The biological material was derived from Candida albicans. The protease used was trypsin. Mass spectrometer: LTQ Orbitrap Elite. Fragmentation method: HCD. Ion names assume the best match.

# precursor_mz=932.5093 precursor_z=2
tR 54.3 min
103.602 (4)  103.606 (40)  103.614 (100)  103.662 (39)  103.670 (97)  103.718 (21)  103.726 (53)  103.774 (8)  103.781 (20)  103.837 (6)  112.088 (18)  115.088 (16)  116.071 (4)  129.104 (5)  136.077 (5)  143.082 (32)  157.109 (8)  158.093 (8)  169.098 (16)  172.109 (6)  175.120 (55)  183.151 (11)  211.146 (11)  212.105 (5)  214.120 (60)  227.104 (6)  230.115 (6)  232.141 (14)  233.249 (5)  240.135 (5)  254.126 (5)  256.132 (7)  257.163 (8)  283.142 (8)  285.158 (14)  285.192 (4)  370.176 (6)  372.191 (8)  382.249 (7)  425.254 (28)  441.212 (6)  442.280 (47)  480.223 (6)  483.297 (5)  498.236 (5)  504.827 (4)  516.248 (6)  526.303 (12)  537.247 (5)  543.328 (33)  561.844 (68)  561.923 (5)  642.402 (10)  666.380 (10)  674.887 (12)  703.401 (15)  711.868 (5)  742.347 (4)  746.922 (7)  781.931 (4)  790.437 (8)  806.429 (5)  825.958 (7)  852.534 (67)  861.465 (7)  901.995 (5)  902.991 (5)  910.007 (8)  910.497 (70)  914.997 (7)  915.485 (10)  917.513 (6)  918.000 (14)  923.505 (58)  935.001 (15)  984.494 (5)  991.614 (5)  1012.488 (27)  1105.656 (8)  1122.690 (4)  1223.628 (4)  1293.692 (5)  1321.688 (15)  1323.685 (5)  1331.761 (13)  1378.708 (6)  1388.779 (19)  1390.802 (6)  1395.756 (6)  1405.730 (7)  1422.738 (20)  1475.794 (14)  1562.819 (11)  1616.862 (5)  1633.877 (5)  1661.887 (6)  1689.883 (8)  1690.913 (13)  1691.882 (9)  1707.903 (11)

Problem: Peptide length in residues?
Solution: It contains 19 residues.

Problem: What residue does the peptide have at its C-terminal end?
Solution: Residue: arginine (R).

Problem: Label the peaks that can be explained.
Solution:
ion	m/z
y(1)	175.120
y(2)	232.141
y(4)	442.280
y(5)	543.328
y(6)	642.402
y(8)	852.534
y(9)++	504.827
y(10)	1122.690
y(10)++	561.844
y(12)++	674.887
y(13)++	703.401
y(14)++	746.922
y(15)++	790.437
y(16)++	825.958
y(17)++	861.465
b(2)	143.082
b(3)	214.120
b(4)	285.158
b(5)	372.191
b(7)	516.248
b(9)	742.347
b(11)	1012.488
b(14)	1321.688
b(15)	1422.738
b(15)++	711.868
b(18)	1689.883
y(1)-H2O	157.109
y(1)-NH3	158.093
y(4)-NH3	425.254
y(5)-NH3	526.303
y(9)-NH3	991.614
y(10)-NH3	1105.656
y(12)-NH3	1331.761
y(12)-NH3++	666.380
y(13)-NH3	1388.779
y(14)-NH3	1475.794
y(15)-NH3	1562.819
y(15)-NH3++	781.931
y(16)-NH3	1633.877
b(6)-H2O	441.212
b(7)-H2O	498.236
b(15)-NH3	1405.730
a(2)	115.088
a(4)	257.163
a(11)	984.494
a(14)	1293.692
p-H2O++	923.505
int(PL-CO)	183.151
int(PL)	211.146
int(AAS-H2O)	212.105
int(PE)	227.104
int(AAS)	230.115
R-NH3 immonium	112.088

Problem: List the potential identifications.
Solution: AAAASSGPENRPLVTPLGR
Est. probability: 0.99
Next best: nothing close

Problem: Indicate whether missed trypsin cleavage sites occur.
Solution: Count: 0.